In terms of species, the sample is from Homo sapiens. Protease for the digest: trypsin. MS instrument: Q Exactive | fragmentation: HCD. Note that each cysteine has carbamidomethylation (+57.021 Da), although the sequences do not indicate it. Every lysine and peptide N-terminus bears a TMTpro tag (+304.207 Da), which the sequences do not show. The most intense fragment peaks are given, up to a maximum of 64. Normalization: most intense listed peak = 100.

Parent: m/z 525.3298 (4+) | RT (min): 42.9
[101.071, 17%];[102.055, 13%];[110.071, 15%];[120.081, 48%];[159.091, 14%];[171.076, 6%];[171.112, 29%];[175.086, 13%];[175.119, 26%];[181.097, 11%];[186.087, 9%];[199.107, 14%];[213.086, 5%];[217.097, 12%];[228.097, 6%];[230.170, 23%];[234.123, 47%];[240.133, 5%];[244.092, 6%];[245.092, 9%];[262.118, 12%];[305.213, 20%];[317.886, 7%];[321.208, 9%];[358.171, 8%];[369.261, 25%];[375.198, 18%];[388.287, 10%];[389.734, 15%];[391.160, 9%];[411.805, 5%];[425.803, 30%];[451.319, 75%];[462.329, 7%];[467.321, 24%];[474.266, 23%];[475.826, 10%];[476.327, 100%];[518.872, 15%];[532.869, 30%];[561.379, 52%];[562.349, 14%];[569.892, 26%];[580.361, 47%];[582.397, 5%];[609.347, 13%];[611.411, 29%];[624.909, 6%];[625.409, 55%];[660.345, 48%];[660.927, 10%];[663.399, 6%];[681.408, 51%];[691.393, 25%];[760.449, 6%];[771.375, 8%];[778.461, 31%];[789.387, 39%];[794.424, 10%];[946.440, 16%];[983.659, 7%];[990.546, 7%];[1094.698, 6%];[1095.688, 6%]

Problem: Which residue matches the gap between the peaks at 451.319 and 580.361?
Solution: Observed 129.042, residue mass 129.043, matched to glutamate (E).

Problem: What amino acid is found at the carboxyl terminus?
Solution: Residue: lysine (K).

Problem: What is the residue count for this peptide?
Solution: 11 amino acid residues.

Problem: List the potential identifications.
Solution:
  KITIGQAPTEK (prob. 0.99)

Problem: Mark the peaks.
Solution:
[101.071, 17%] [Q immonium];[102.055, 13%] [E immonium];[110.071, 15%] [n/a];[120.081, 48%] [n/a];[159.091, 14%] [n/a];[171.076, 6%] [n/a];[171.112, 29%] [internal-IG];[175.086, 13%] [n/a];[175.119, 26%] [n/a];[181.097, 11%] [internal-PT-18];[186.087, 9%] [internal-GQ];[199.107, 14%] [internal-PT];[213.086, 5%] [n/a];[217.097, 12%] [n/a];[228.097, 6%] [n/a];[230.170, 23%] [n/a];[234.123, 47%] [n/a];[240.133, 5%] [n/a];[244.092, 6%] [n/a];[245.092, 9%] [n/a];[262.118, 12%] [n/a];[305.213, 20%] [whole tag];[317.886, 7%] [n/a];[321.208, 9%] [n/a];[358.171, 8%] [n/a];[369.261, 25%] [b1^2];[375.198, 18%] [n/a];[388.287, 10%] [n/a];[389.734, 15%] [y4^2];[391.160, 9%] [n/a];[411.805, 5%] [n/a];[425.803, 30%] [b2^2];[451.319, 75%] [y1];[462.329, 7%] [n/a];[467.321, 24%] [b3-18^2];[474.266, 23%] [n/a];[475.826, 10%] [n/a];[476.327, 100%] [b3^2];[518.872, 15%] [n/a];[532.869, 30%] [b4^2];[561.379, 52%] [b5^2];[562.349, 14%] [y2-18];[569.892, 26%] [n/a];[580.361, 47%] [y2];[582.397, 5%] [n/a];[609.347, 13%] [n/a];[611.411, 29%] [n/a];[624.909, 6%] [n/a];[625.409, 55%] [b6^2];[660.345, 48%] [n/a];[660.927, 10%] [b7^2];[663.399, 6%] [y3-18];[681.408, 51%] [y3];[691.393, 25%] [n/a];[760.449, 6%] [y4-18];[771.375, 8%] [n/a];[778.461, 31%] [y4];[789.387, 39%] [n/a];[794.424, 10%] [n/a];[946.440, 16%] [n/a];[983.659, 7%] [n/a];[990.546, 7%] [n/a];[1094.698, 6%] [n/a];[1095.688, 6%] [n/a]

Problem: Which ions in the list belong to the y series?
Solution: y1, y2, y3 and y4.

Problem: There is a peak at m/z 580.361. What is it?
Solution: m/z 580.361 = y2; the last 2 residues (EK), charge 1+.

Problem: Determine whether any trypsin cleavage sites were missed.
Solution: Missed cleavage count: 1; located after K1.

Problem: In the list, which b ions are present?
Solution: b1, b2, b3, b4, b5, b6 and b7.